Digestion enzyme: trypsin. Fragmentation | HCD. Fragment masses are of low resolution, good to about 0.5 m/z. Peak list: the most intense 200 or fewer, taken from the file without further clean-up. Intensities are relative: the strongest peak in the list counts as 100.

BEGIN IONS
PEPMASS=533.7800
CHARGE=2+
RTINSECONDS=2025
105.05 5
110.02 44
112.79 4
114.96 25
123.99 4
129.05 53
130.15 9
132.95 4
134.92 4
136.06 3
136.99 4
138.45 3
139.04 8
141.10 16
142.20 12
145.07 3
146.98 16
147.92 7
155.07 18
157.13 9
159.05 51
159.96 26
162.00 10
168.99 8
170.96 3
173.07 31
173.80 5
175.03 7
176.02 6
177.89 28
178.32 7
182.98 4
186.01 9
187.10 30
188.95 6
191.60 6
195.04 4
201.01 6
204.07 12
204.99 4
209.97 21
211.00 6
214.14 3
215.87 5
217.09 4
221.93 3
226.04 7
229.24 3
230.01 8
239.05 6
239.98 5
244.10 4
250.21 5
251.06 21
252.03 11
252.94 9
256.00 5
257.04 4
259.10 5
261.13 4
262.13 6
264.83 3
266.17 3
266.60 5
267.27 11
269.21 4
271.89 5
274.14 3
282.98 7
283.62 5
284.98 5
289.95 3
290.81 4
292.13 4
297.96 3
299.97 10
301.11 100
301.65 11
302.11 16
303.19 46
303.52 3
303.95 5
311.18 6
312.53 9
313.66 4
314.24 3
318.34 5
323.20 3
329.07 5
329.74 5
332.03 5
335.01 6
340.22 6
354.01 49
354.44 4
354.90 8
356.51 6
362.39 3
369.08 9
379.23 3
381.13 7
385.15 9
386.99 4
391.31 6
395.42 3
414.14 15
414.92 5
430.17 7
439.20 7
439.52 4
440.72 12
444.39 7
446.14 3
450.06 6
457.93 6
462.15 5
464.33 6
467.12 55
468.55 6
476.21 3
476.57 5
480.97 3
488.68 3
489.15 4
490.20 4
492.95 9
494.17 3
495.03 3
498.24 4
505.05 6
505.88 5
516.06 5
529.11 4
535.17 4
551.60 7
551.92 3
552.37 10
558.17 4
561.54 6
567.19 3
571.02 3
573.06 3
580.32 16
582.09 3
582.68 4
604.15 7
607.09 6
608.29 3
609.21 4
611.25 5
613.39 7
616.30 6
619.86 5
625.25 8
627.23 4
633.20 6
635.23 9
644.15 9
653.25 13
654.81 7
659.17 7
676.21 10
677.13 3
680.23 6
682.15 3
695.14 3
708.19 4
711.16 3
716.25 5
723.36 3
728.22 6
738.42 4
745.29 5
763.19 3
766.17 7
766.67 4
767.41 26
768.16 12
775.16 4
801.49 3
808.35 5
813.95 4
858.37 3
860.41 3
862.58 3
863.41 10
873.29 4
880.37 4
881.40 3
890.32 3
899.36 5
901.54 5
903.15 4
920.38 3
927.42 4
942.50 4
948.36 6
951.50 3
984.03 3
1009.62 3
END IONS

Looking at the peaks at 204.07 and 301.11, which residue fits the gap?
Spacing 97.04 -> proline (P), residue mass 97.05.

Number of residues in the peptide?
Number of residues: 10.

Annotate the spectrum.
110.02 [immonium H], 129.05 [y1-H2O], 146.98 [y1], 159.05 [a2], 186.01 [y2-H2O], 187.10 [b2], 204.07 [y2], 299.97 [b3], 301.11 [y3], 369.08 [b4-H2O], 414.14 [y4], 440.72 [y8^2+], 635.23 [b6-H2O], 653.25 [b6], 767.41 [y7], 863.41 [b8], 920.38 [b9], 951.50 [y9]

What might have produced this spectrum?
DALSEHLPGK 0.99

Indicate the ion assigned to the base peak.
What appears at m/z 301.11 is y3, namely the last 3 residues (PGK), charge 1+.